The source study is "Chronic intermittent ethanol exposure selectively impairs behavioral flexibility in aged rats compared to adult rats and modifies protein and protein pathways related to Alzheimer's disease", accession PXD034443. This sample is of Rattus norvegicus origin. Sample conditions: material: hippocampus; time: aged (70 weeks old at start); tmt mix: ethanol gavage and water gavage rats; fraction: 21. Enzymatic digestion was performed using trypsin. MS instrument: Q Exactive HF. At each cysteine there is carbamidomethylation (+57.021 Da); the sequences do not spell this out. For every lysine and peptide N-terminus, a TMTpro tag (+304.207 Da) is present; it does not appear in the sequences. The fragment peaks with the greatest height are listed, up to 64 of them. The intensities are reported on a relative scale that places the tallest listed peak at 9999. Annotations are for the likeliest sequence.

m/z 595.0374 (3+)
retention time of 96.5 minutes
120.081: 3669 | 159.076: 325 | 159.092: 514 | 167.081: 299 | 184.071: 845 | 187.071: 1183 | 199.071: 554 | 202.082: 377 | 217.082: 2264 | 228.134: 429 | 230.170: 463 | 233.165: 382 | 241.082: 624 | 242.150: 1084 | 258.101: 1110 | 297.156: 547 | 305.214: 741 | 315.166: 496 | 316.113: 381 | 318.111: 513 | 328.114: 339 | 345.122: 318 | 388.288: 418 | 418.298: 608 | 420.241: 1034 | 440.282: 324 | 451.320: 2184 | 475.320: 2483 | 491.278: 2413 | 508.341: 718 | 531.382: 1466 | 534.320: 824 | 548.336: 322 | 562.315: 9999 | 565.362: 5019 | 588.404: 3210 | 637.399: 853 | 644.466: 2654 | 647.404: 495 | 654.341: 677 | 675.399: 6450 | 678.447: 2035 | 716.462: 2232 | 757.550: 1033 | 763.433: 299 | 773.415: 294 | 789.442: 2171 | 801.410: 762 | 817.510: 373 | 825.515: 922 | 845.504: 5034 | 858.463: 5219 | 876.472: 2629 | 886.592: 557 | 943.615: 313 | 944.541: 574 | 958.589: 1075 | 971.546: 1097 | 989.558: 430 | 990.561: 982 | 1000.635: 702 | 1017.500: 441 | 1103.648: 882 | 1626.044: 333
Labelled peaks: 451.320 y1, 565.362 y2, 678.447 y3, 825.515 y4, 534.320 y6^2+, 475.320 b2, 588.404 b3, 716.462 b4, 845.504 b5, 958.589 b6, 548.336 y2-17, 817.510 a5, 120.081 imm. F, 305.214 cleaved tag
Candidate sequences: {"GILQELFLNK": "secure, 98%"}
Error: +0.2 ppm | Intensity explained: 33% | Bonds covered: 8 of 9 | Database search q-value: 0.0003 | Organism: Rattus norvegicus | Measured neutral mass: 1782.090 Da